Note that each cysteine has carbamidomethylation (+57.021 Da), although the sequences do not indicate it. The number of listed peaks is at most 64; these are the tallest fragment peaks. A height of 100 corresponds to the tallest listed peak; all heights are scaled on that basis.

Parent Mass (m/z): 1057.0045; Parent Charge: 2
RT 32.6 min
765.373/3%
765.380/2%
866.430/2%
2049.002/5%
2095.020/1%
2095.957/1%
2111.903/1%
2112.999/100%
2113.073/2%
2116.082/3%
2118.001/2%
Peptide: AQMDADM(+15.99)KNILTPEQYTK, 30%; or AQM(+15.99)DADMKNILTPEQYTK, 30%
Positional isomers that this scan does not fully resolve.
Observed mass: 2111.994 Da
Annotation (top candidate): 765.38 y6 | 866.43 y7 | 2113.00 prec

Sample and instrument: Organism: Chryseobacterium nematophagum. Recorded for this sample: material: culture supernatant (secreted proteins); genotype: wild type; time: overnight culture; extract: TCA precipitation. Digested with trypsin. Acquisition instrument: timsTOF HT.